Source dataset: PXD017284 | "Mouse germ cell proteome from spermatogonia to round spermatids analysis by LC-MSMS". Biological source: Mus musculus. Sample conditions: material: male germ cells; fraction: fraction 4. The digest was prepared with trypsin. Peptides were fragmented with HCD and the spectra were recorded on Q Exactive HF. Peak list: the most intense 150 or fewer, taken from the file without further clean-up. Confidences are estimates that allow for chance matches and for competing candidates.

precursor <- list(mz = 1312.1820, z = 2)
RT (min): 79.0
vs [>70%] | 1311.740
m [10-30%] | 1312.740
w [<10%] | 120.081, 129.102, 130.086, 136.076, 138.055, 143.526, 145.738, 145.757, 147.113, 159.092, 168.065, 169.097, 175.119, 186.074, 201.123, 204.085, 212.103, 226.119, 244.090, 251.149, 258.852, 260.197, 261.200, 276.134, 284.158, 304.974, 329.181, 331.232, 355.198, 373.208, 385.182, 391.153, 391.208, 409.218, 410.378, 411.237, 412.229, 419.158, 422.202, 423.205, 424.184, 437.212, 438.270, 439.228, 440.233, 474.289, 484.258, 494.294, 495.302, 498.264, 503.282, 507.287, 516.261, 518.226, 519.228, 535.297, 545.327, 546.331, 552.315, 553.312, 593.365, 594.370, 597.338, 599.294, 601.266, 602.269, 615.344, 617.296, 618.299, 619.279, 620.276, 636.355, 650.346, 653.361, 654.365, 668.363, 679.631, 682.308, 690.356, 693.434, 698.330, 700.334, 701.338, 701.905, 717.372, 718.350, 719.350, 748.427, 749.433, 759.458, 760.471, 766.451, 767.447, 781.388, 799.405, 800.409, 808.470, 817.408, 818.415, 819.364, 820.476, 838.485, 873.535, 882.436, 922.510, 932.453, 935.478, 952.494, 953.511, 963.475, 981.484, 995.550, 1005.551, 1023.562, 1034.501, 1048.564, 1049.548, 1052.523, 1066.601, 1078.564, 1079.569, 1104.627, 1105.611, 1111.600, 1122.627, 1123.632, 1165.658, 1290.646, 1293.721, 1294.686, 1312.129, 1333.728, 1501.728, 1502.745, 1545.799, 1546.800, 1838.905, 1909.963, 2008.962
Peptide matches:
1. VFGPTIVAHTVPNPDPVTMFQDIK, probability 0.99
PTMs: none | Elemental formula: C121H187N29O34S | Theoretical neutral mass: 2622.3516 Da | Share of listed intensity explained: 22% | Bond coverage: 14 of 23 | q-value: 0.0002 | Protein: Rac GTPase-activating protein 1 (Racgap1, Q9WVM1) | Taxon: Mus musculus | Observed mass: 2622.349 Da | Order not shown by the fragments: V1-I6, P12-N13, P14-D15, P16-V17, Q21-D22
Peak assignments:
imm F 120.081
y1-18 129.102
y1-17 130.086
y1 147.113
y2 260.197
y2 iso1 261.200
internal-VAHT 409.218
internal-PNPD 424.184
b5-18 484.258
y4 503.282
b6-18 597.338
b6 615.344
y5 650.346
b8-18 767.447
y6 781.388
y7 882.436
b9 922.510
b10-18 1005.551
b10 1023.562
b20-17^2 1052.523
y9 1078.564
y9 iso1 1079.569
b11-18 1104.627
b11 1122.627
b11 iso1 1123.632
y11 1290.646
b13 1333.728
y13 1501.728
b15 1545.799
b15 iso1 1546.800
y16 1838.905
y17 1909.963